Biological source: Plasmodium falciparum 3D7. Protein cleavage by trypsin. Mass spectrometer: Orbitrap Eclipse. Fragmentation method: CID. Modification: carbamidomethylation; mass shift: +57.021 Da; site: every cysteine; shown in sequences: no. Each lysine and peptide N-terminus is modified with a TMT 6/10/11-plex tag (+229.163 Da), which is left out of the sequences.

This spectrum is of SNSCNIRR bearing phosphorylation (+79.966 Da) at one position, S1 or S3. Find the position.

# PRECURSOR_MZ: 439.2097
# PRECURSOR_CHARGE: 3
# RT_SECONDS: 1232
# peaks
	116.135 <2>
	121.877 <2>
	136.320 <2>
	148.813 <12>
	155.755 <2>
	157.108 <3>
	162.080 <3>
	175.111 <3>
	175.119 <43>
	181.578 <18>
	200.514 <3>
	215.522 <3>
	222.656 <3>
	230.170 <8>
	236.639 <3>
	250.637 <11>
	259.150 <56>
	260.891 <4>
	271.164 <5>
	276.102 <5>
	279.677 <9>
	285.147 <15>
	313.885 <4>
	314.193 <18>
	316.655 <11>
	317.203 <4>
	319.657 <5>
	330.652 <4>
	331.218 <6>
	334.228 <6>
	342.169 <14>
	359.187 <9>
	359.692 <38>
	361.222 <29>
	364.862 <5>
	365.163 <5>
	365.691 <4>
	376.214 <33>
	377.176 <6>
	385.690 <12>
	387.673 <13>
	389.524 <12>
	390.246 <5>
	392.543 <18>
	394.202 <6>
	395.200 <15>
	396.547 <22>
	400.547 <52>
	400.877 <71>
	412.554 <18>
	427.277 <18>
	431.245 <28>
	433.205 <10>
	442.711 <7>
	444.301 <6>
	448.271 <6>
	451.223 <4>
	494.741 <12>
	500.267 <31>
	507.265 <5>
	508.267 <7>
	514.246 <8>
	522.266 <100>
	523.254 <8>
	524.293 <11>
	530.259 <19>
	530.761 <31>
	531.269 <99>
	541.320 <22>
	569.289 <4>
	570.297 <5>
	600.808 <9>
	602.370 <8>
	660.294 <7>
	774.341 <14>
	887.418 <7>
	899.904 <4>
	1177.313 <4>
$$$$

With the modification at S3, the peptide reads SNS[Phospho]CNIRR. Take b1 at 317.203 and b2 at 431.245: this evidence fits S3 and not S1.

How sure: very strong
Peak labels: 157.11: y1-H2O, 175.12: y1, 222.66: y3(2+), 230.17: tag ion, 271.16: y4-NH3(2+), 279.68: y4(2+), 314.19: y2-NH3, 317.20: b1, 331.22: y2, 359.69: y5(2+), 394.20: y6-H3PO4(2+), 427.28: y3-NH3, 431.25: b2, 433.21: p-H2O(3+), 444.30: y3, 451.22: y7-H3PO4(2+), 500.27: b3-H3PO4, 522.27: b7-H3PO4(2+), 541.32: y4-NH3, 660.29: b4-H3PO4, 774.34: b5-H3PO4, 887.42: b6-H3PO4